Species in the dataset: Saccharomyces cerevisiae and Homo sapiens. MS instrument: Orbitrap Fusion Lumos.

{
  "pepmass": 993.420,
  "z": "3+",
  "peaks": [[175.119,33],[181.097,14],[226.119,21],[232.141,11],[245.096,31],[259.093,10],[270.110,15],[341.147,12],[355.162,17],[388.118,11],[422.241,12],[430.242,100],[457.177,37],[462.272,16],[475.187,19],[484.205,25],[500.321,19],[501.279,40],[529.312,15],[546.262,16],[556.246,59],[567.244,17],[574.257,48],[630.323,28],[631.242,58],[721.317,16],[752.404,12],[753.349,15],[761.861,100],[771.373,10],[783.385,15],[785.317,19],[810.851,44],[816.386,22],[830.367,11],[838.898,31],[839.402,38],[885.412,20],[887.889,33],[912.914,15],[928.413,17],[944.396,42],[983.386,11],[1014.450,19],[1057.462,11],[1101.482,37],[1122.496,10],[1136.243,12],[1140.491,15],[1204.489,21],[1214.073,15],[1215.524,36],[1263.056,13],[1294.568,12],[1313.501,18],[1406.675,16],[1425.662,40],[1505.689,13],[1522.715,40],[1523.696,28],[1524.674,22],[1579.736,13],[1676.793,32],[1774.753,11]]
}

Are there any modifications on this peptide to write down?
Yes. Modification entry: oxidation on M1, oxidation on M10 and phosphorylation on S19.

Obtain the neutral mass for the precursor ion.
2977.238 Da, obtained as 3 × (m/z − 1.00728).

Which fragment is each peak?
175.119 y1; 232.141 y2; 430.242 y4; 501.279 y5; 630.323 y6; 816.386 y8; 983.386 y9; 1313.501 y12; 810.851 y15++; 887.889 y17++; 245.096 b2; 475.187 b4; 574.257 b5; 928.413 b8; 1057.462 b9; 1204.489 b10; 885.412 y9-H3PO4; 1014.450 y10-H3PO4; 1101.482 y11-H3PO4; 1215.524 y12-H3PO4; 1425.662 y14-H3PO4; 1522.715 y15-H3PO4; 761.861 y15-H3PO4++; 1579.736 y16-H3PO4; 1676.793 y17-H3PO4; 838.898 y17-H3PO4++; 181.097 b2-CH4SO; 457.177 b4-H2O; 556.246 b5-H2O; 1140.491 b10-CH4SO; 1294.568 b12-CH4SO; 546.262 a5; 226.119 PQ internal; 259.093 EE internal; 355.162 PQE internal; 422.241 PPLN internal; 462.272 PGPPL internal; 484.205 PQEE internal; 631.242 PQEEM(ox) internal; 839.402 y17-H3PO4++ M+1; 1523.696 y15-H3PO4 M+1

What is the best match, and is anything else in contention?
M(ox)PETVPQEEM(ox)PGPPLNSES(ph)GEEAPTGR (0.99)

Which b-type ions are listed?
b2, b4, b5, b8, b9 and b10.

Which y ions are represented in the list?
y1, y2, y4, y5, y6, y8, y9, y12, y15 and y17.